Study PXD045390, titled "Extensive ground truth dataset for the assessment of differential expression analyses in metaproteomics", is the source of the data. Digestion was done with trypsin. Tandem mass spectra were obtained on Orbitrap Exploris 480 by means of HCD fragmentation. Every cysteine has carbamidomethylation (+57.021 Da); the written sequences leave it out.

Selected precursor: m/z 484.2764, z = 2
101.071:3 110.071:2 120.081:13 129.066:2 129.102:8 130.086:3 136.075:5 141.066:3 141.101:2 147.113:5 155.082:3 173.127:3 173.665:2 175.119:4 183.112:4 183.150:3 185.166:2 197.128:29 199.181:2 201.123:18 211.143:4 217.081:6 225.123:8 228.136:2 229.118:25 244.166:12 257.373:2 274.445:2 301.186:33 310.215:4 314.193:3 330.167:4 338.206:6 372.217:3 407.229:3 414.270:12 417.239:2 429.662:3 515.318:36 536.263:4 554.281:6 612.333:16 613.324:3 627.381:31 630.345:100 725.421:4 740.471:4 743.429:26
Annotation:
101.071 → imm Q
129.102 → y(1)-H2O+
130.086 → y(1)-NH3+
147.113 → y(1)+
155.082 → internal GP
197.128 → a(2)+
201.123 → internal LD-CO
217.081 → internal DT
225.123 → b(2)+
229.118 → internal LD
244.166 → y(2)+
301.186 → y(3)+
310.215 → a(3)+
330.167 → internal LDT
338.206 → b(3)+
372.217 → y(7)++
414.270 → y(4)+
515.318 → y(5)+
554.281 → b(5)+
612.333 → y(6)-H2O+
613.324 → y(6)-NH3+
630.345 → y(6)+
725.421 → y(7)-H2O+
743.429 → y(7)+
Top candidate: [Gln->pyro-Glu]-QLLDTLGPK (prob. 99%)
Modifications: cyclisation to pyroglutamate on the N-terminus; Elemental formula: C44H74N10O14; Calculated mass: 966.5386 Da; Bond coverage: 7 of 8; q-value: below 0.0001; Measured neutral mass: 966.538 Da